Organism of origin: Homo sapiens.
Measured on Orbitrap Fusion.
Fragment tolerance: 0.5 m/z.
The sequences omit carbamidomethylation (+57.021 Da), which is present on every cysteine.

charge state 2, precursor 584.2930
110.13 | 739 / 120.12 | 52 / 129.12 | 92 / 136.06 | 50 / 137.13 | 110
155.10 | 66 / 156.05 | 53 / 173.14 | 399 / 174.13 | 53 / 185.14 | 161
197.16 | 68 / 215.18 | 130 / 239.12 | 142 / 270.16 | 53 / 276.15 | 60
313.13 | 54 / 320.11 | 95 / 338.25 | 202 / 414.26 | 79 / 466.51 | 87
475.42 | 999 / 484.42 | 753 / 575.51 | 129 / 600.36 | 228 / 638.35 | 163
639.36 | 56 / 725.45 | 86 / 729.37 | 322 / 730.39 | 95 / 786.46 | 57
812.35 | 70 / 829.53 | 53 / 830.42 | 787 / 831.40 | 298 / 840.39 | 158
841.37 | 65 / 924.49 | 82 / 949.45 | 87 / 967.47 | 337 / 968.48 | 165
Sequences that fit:
  TVHTEWTQR[+10.0083]: almost certain
Modified residues: a heavy SILAC label on R9
Molecular formula: C44[13C]6H76N12[15N]4O16
Monoisotopic mass: 1166.5708 Da
Precursor mass error: +0.6 ppm
Backbone bonds with an ion: 7 of 8
Source protein: Acylamino-acid-releasing enzyme (APEH, P13798)
Residues: 45-53
Protein's organism: Homo sapiens
Order not fixed by the main ion series: T1-V2
Ions assigned:
475.42  y7-H2O^2
830.42  y6
484.42  y7^2
110.13  immonium H
173.14  a2
967.47  y7
729.37  y5
831.40  y6 iso1
600.36  y4
338.25  b3
968.48  y7 iso1
185.14  y1
575.51  precursor-H2O^2
320.11  b3-H2O
730.39  y5 iso1
949.45  y7-H2O
414.26  y3
812.35  y6-H2O
313.13  y2